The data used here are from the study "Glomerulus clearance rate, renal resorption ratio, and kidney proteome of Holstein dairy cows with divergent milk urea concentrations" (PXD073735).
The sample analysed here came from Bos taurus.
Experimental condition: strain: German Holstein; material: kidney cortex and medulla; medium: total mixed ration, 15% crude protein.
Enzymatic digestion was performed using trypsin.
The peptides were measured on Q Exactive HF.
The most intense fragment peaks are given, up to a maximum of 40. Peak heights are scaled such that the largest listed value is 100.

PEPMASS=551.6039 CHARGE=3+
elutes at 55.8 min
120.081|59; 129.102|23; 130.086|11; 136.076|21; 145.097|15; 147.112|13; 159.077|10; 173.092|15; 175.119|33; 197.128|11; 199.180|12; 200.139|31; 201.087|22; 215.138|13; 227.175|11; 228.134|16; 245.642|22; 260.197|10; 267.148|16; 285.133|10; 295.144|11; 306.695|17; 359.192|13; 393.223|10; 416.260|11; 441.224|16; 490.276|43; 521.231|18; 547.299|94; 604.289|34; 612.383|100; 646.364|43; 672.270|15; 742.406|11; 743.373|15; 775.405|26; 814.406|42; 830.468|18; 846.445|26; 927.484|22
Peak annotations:
mz,ion
120.08,imm(F)
145.10,a2
173.09,b2
175.12,y1
201.09,int(AE)
245.64,y4 2+
393.22,y3
490.28,y4
547.30,y5
646.36,y6
775.41,y7
846.45,y8
Rank 1: ATTTSDMVAEVGPAFR, probability 0.99
Mods: none
Calculated monoisotopic mass: 1651.7876 Da
Matched intensity: 43%
Cleavages seen: 8 of 15
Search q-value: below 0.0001
Measured neutral mass: 1651.790 Da
Order taken from the database: A1-T2, T3-V8, A14-F15
Apparently also in the isolation window: KGQSADGVAIIPVLQR (3+, m/z 551.32): y3 416.26, y5 612.38, b9 814.41, b10 927.48